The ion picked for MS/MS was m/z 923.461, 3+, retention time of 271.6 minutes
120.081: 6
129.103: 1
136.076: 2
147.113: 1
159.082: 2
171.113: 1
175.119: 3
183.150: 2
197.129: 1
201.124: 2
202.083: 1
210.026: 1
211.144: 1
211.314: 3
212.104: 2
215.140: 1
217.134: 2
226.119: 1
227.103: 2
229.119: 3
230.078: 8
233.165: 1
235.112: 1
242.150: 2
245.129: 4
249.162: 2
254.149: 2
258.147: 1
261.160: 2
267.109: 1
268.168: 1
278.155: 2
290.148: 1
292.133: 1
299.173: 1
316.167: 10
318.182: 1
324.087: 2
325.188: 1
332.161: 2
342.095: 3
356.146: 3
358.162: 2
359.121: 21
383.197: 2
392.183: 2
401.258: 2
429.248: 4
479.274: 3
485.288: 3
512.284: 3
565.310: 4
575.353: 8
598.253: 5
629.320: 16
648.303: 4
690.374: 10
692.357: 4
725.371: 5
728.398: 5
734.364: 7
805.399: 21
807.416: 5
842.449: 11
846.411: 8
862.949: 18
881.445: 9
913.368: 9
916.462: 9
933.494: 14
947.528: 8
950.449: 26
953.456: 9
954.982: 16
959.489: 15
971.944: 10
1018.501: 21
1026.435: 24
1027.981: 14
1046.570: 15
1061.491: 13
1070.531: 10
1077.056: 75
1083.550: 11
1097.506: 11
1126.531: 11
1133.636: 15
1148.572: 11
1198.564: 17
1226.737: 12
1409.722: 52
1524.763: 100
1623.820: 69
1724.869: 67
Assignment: NDEVGTPFAITVDFESLKDDTVTVR (firm)
Chemical formula: C121H190N30O44; Intensity explained: 61%; Protein: glycine--tRNA ligase (BN1205_077460, B9QBW5); Location: 703-727; Observed mass: 2767.361 Da
Interpreted peaks: y1 175.119, y5 575.353, y6 690.374, y7 805.399, y8 933.494, y9 1046.570, y10 1133.636, y12 1409.722, y13 1524.763, y14 1623.820, y15 1724.869, y15++ 862.949, y17++ 954.982, y19++ 1077.056, b2 230.078, b3 359.121, b20++ 1097.506, y8-NH3 916.462, b3-NH3 342.095, b6-H2O 598.253, a2 202.083, int. IT-H2O 197.129, int. TV 201.124, int. IT 215.140, int. PF-CO 217.134, int. EV 229.119, int. PF 245.129, int. PFA 316.167, int. PFAI 429.248, imm. F 120.081

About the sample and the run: Species listed for the study: Homo sapiens and Toxoplasma gondii RH. Sample details: strain: RH AP2XII-1 mAID / AP2XI-2 mAID; material: infected human foreskin fibroblast cells; genotype: AP2XII-1 and AP2XI-2 conditional double knockdown (auxin-inducible degron); treatment: indole-3-acetic acid (AP2 depletion); time: 48 h; medium: DMEM with 10% fetal bovine serum. Digestion protease: trypsin. Acquisition instrument: Q Exactive HF.